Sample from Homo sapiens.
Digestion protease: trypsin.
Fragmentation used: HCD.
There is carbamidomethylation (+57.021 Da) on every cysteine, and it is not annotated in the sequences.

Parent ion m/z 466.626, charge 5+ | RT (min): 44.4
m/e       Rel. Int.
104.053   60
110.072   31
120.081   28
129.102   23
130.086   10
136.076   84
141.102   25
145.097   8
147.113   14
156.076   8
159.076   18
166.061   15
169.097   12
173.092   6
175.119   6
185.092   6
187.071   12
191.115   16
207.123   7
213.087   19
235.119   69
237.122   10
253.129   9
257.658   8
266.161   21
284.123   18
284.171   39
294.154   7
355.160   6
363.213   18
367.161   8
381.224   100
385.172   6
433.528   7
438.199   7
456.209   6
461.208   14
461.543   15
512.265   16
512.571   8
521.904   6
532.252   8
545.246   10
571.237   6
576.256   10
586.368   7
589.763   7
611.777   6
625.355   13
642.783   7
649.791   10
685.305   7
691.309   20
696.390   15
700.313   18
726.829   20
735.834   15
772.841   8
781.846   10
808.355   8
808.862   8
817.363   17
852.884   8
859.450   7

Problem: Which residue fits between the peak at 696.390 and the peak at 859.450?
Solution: The peaks are 163.060 apart, matching tyrosine (Y) with residue mass 163.063.

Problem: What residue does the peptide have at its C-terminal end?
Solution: Lysine, symbol K.

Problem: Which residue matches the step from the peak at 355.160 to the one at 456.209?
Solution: The gap amounts to 101.049; the matching residue is threonine (T) at residue mass 101.048.

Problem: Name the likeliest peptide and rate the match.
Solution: APDATADTGRHEFTYALMPHK
Probability: 99%

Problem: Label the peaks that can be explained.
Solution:
* 147.11 = y1+
* 284.17 = y2+
* 381.22 = y3+
* 191.12 = y3++
* 512.27 = y4+
* 696.39 = y6+
* 859.45 = y7+
* 169.10 = b2+
* 284.12 = b3+
* 355.16 = b4+
* 456.21 = b5+
* 611.78 = b12++
* 685.31 = b13++
* 735.83 = b14++
* 817.36 = b15++
* 545.25 = b15+++
* 852.88 = b16++
* 129.10 = y1-H2O+
* 130.09 = y1-NH3+
* 266.16 = y2-H2O+
* 363.21 = y3-H2O+
* 438.20 = b5-H2O+
* 726.83 = b14-H2O++
* 808.36 = b15-H2O++
* 141.10 = a2+
* 145.10 = internal AT-CO
* 159.08 = internal TG
* 173.09 = internal AT
* 185.09 = internal PD-CO
* 187.07 = internal DA
* 207.12 = internal PH-CO
* 213.09 = internal PD
* 235.12 = internal PH
* 385.17 = internal PDAT
* 571.24 = internal PDATAD
* 104.05 = M immonium
* 110.07 = H immonium
* 120.08 = F immonium
* 136.08 = Y immonium
* 808.86 = b15-H2O++ iso1